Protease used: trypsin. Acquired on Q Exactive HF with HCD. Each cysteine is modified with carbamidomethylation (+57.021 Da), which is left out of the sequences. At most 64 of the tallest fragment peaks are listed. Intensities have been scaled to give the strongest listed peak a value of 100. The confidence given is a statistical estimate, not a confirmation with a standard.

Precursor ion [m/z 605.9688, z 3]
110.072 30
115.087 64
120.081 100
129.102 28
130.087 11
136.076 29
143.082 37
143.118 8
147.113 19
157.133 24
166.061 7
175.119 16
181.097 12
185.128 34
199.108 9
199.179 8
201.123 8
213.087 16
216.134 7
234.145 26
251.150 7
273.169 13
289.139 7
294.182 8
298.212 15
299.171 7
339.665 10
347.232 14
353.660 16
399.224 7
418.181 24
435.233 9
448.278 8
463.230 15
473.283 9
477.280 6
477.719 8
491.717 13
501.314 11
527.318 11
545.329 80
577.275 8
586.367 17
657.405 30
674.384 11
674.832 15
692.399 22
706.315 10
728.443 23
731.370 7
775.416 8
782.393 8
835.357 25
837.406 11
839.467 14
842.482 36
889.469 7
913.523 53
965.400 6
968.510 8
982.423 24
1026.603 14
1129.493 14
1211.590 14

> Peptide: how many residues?
Residues: 16.

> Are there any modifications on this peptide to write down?
No, nothing to report.

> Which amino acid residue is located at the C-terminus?
That is lysine (K).

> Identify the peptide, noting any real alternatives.
1. AAPDIHNEEFFPTLSK (confidence 0.99)

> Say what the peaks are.
147.11 y1; 234.15 y2; 347.23 y3; 448.28 y4; 545.33 y5; 273.17 y5 2+; 692.40 y6; 839.47 y7; 968.51 y8; 1211.59 y10; 674.83 y11 2+; 731.37 y12 2+; 837.41 y14 2+; 143.08 b2; 129.10 y1-H2O; 130.09 y1-NH3; 216.13 y2-H2O; 527.32 y5-H2O; 674.38 y6-H2O; 115.09 a2; 181.10 PT-H2O internal; 199.11 PT internal; 201.12 LS internal; 213.09 PD internal; 251.15 IH internal; 399.22 PTLS internal; 463.23 PDIH internal; 577.28 PDIHN internal; 706.32 PDIHNE internal; 110.07 Imm-H; 120.08 Imm-F

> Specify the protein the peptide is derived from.
Uncharacterized protein (GEV33_008379, A0A8J6HHP4), residues 173 to 188.

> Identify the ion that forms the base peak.
For m/z 120.081, the assignment is Imm-F: the immonium ion of phenylalanine.

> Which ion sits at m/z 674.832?
The peak at m/z 674.832 is assigned to y11 2+, which represents the last 11 residues (HNEEFFPTLSK), charge 2+.